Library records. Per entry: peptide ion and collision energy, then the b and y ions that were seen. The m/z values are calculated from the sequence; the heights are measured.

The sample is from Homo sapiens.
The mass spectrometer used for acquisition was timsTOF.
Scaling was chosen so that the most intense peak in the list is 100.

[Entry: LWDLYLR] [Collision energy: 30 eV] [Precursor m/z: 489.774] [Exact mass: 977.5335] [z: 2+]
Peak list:
300.171, 37% "b2"; 415.198, 31% "b3"; 451.266, 100% "y3"; 564.350, 81% "y4"; 679.377, 59% "y5";
865.457, 63% "y6"

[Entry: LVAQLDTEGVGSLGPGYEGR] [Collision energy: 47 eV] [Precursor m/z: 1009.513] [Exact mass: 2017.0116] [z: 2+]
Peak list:
361.183, 73% "y3"; 412.255, 65% "b4"; 525.340, 32% "b5"; 581.268, 66% "y5"; 640.366, 59% "b6";
678.321, 45% "y6"; 735.342, 70% "y7"; 848.426, 100% "y8"; 870.457, 64% "b8"; 927.478, 31% "b9";
935.458, 20% "y9"; 992.480, 8% "y10"; 1083.568, 44% "b11"; 1148.569, 24% "y12"

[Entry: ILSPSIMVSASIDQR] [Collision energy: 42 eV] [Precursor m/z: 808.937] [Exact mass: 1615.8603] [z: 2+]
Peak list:
303.178, 69% "y2"; 314.207, 24% "b3"; 411.260, 62% "b4"; 498.292, 50% "b5"; 618.321, 87% "y5";
776.390, 83% "y7"; 875.458, 50% "y8"; 1006.499, 50% "y9"; 1119.583, 45% "y10"; 1303.667, 100% "y12"